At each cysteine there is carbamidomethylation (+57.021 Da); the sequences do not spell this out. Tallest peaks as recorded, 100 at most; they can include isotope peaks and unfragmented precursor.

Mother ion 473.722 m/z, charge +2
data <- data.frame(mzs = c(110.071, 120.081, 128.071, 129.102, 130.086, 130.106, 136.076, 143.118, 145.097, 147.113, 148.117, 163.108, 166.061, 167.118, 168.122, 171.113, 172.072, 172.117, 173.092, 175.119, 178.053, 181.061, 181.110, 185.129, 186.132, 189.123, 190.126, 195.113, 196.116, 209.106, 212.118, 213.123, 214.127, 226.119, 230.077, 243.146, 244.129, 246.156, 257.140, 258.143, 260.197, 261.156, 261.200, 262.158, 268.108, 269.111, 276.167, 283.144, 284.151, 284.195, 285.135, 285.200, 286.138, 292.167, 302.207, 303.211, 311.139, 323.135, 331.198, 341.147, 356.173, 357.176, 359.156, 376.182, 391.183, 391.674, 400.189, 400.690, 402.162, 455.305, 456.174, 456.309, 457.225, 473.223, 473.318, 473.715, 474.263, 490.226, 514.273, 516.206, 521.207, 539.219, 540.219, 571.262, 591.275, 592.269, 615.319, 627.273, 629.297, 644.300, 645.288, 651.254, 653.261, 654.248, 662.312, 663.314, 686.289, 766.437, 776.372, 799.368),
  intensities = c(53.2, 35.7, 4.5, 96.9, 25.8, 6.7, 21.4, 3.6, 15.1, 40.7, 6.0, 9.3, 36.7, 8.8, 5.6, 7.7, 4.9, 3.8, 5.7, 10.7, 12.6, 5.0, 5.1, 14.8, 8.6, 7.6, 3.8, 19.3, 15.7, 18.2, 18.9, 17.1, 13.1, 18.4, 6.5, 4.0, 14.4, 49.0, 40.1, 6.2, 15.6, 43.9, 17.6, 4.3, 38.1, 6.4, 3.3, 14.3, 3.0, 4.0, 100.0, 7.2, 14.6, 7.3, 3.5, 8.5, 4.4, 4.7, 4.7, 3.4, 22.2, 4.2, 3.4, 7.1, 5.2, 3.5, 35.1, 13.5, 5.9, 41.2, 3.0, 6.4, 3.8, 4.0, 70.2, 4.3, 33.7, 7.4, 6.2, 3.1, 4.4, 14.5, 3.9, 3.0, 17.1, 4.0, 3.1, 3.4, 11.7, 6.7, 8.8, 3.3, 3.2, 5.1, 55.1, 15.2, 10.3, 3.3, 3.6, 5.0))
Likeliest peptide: FHATNDNK
Match probability: 99%
Other possibilities: none close
Molecular formula: C40H59N13O14
Calculated monoisotopic mass: 945.4304 Da
Cleavages seen: 7 of 7
Neutral mass: 945.429 Da
Termini: one end was not made by the enzyme
Peak labels:
- H immonium, 110.071
- F immonium, 120.081
- y1-H2O, 129.102
- y1-NH3, 130.086
- y1-H2O M+1, 130.106
- AT-CO internal, 145.097
- y1, 147.113
- y1 M+1, 148.117
- AT internal, 173.092
- HA-CO internal, 181.110
- HA internal, 209.106
- ND internal, 230.077
- y2-H2O, 243.146
- y2-NH3, 244.129
- a2, 257.140
- a2 M+1, 258.143
- y2, 261.156
- y2 M+1, 262.158
- b2, 285.135
- b2 M+1, 286.138
- b3, 356.173
- b3 M+1, 357.176
- y3-NH3, 359.156
- y3, 376.182
- y7-H2O 2+, 391.183
- y7-NH3 2+, 391.674
- y7 2+, 400.189
- y7 2+ M+1, 400.690
- ATND internal, 402.162
- b4, 457.225
- y4, 490.226
- b5, 571.262
- y5, 591.275
- y6-H2O, 644.300
- y6-NH3, 645.288
- y6, 662.312
- y6 M+1, 663.314
- b6, 686.289
- y7, 799.368

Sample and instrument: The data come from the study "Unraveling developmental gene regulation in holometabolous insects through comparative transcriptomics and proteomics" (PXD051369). Taxon: Bombyx mori. Protein cleavage by trypsin. The spectra come from Orbitrap Exploris 480, and fragmentation was by HCD.